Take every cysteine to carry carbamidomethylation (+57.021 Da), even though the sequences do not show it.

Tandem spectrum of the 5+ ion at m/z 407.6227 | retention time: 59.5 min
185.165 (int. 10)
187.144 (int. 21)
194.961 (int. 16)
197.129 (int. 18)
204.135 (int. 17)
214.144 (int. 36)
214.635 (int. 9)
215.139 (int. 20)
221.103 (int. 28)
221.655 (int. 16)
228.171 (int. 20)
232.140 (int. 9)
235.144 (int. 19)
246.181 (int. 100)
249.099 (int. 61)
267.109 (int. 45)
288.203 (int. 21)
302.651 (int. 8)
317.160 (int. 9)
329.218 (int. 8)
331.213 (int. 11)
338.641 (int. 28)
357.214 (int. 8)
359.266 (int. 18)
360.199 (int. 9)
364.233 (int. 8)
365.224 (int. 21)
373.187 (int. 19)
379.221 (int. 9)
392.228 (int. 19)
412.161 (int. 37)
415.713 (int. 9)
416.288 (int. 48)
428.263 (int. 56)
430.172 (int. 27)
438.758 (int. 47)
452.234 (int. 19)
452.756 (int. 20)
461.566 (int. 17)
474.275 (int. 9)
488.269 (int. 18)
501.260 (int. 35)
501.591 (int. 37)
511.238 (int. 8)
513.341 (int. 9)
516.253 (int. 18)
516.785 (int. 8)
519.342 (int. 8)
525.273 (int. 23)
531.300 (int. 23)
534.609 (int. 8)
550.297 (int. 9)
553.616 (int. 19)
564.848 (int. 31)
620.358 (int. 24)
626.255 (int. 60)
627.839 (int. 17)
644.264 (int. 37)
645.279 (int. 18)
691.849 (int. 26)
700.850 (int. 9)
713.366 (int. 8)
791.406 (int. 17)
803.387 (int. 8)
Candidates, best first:
1. EHYVDLKDRPFFAGLVK (prob. 0.90)
Modified residues: none | Elemental formula: C96H144N24O25 | Precursor mass error: +1.8 ppm | Intensity explained: 37% | Cleavages seen: 7 of 16 | Measured neutral mass: 2033.077 Da | Stretches of unproven order: E1-H2, V4-D5, L6-F11, F12-A13, V16-K17
Marked peaks: y2 = 246.181; b2-18 = 249.099; b5-18 = 626.255; y4 = 416.288; b2 = 267.109; b5 = 644.264; b3-18 = 412.161; b3 = 430.172; b11-18^2 = 691.849; y2-18 = 228.171; internal-DRPF = 516.253; y3 = 359.266; b11^2 = 700.850; internal-DLK = 357.214

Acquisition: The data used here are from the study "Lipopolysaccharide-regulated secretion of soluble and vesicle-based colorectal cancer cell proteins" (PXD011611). Material from Homo sapiens was analysed. Conditions of this sample: health: colorectal cancer. Protease used: trypsin. Spectra were acquired by HCD fragmentation; the instrument was Q Exactive.